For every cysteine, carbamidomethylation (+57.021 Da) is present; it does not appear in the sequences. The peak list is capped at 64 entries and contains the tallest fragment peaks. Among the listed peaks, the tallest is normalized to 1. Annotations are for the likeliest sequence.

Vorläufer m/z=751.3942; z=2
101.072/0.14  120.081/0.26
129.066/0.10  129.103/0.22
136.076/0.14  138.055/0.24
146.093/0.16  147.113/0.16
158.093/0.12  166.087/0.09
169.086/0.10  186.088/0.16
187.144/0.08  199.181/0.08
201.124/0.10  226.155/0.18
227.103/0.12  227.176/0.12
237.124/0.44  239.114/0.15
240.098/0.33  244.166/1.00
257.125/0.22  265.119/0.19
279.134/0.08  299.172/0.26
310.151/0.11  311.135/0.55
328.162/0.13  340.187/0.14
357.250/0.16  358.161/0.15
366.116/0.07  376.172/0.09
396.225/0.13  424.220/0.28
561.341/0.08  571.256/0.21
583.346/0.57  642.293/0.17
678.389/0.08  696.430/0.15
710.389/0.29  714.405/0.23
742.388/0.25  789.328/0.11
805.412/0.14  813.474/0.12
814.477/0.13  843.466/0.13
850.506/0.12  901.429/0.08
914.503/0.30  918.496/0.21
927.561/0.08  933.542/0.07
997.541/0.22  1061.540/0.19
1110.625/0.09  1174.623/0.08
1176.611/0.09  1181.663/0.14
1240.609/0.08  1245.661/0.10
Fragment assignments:
147.113  y1 +K
244.166  y2 +P
357.250  y3 +L
583.346  y5 +PE
696.430  y6 +L
843.466  y7 +M(ox)
914.503  y8 +A
1061.540  y9 +M(ox)
1174.623  y10 +L
1245.661  y11 +A
257.125  b2 +QQ
328.162  b3 +A
129.103  y1-H2O
226.155  y2-H2O
850.506  y8-CH4SO
997.541  y9-CH4SO
1110.625  y10-CH4SO
1181.663  y11-CH4SO
239.114  b2-H2O
240.098  b2-NH3
310.151  b3-H2O
311.135  b3-NH3
424.220  b4-NH3
571.256  b5-NH3
642.293  b6-NH3
789.328  b7-NH3
901.429  b8-H2O
1240.609  b11-H2O
101.072  a1
742.388  parent-H2O++
227.103  internal PE
340.187  internal LPE
366.116  internal M(ox)AM(ox)
Top hit: QQALM(ox)AM(ox)LPELPK (0.99)
Modified residues: oxidation on M5 and oxidation on M7
Elemental formula: C65H112N16O20S2
Precursor error: +3.9 ppm
Backbone bonds with an ion: 10 of 12
Precursor neutral mass: 1500.774 Da
Residues whose order the peaks leave open: P9-E10

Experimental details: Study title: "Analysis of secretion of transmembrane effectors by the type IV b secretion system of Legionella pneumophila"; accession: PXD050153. The biological source of the sample is Legionella pneumophila. For digestion, trypsin was used. The peptide ions were fragmented by HCD; the mass spectrometer was Q Exactive.